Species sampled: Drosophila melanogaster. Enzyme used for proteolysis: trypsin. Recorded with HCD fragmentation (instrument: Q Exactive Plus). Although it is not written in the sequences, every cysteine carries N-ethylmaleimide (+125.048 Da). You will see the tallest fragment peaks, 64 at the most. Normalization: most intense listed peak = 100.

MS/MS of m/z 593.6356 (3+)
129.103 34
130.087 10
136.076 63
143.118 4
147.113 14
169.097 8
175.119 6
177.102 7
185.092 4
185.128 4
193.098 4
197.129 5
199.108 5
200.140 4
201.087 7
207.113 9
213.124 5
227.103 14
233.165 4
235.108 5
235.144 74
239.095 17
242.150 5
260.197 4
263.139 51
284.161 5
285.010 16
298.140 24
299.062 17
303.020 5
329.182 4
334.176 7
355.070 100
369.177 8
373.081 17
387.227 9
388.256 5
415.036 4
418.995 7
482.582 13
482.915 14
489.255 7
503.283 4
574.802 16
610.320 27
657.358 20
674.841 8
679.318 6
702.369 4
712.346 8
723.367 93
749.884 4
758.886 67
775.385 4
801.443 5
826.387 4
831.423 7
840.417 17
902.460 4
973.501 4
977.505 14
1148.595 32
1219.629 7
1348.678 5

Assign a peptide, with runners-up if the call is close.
{"VYAPEAPYKEQDQIK": "very strong, 99%"}

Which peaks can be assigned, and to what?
{"147.113": "y1 +K", "260.197": "y2 +I", "388.256": "y3 +Q", "503.283": "y4 +D", "1148.595": "y9", "574.802": "y9++", "1219.629": "y10 +A", "610.320": "y10++", "1348.678": "y11 +E", "674.841": "y11++", "723.367": "y12++ +P", "482.582": "y12+++", "758.886": "y13++ +A", "840.417": "y14++ +Y", "263.139": "b2 +VY", "334.176": "b3 +A", "129.103": "y1-H2O", "130.087": "y1-NH3", "749.884": "y13-H2O++", "235.144": "a2", "169.097": "int(AP)", "199.108": "int(PE-CO)", "201.087": "int(EA)", "207.113": "int(YA-CO)", "227.103": "int(PE)", "235.108": "int(YA)", "242.150": "int(QI)", "298.140": "int(APE)", "369.177": "int(APEA)", "136.076": "immonium Y", "482.915": "y12+++ isotope"}